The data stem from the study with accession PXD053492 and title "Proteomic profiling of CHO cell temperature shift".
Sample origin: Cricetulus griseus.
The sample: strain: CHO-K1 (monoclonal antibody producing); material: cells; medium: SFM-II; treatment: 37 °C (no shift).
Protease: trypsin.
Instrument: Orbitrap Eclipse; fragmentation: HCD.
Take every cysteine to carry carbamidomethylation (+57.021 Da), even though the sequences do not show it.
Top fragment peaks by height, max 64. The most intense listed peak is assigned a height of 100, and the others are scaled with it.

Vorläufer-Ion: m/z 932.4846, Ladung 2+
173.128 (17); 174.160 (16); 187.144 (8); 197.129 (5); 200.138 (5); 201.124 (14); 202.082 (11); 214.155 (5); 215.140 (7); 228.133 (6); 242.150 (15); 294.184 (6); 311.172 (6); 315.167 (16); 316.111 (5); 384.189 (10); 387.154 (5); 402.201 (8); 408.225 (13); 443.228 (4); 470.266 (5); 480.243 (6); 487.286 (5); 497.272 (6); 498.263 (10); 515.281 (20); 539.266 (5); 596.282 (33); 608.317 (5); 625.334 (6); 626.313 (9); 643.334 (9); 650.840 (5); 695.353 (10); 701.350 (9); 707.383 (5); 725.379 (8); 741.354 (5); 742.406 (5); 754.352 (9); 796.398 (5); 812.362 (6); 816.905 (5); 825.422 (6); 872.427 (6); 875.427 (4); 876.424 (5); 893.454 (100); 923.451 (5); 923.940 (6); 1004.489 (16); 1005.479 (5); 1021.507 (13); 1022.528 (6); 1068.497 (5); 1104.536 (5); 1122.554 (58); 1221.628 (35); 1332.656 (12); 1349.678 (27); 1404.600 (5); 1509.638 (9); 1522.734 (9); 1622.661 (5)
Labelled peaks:
294.184 → y_2
408.225 → y_3
539.266 → y_4
596.282 → y_5
695.353 → y_6
796.398 → y_7
893.454 → y_8
1021.507 → y_9
1122.554 → y_10
1221.628 → y_11
1349.678 → y_12
201.124 → b_2
402.201 → b_4
515.281 → b_5
643.334 → b_6
742.406 → b_7
875.427 → y_8-H2O
876.424 → y_8-NH3
1004.489 → y_9-NH3
1104.536 → y_10-H2O
1332.656 → y_12-NH3
384.189 → b_4-H2O
497.272 → b_5-H2O
498.263 → b_5-NH3
625.334 → b_6-H2O
626.313 → b_6-NH3
725.379 → b_7-NH3
173.128 → a_2
487.286 → a_5
200.138 → internal NL-CO
202.082 → internal SN
214.155 → internal LQ-CO
228.133 → internal NL
242.150 → internal LQ
315.167 → internal LSN
Proposed peptides:
1) SLSNLQVTQPTVGMNFK 99%
Precursor error: -0.7 ppm
Bonds covered: 13 of 16
Termini: one end was not made by the enzyme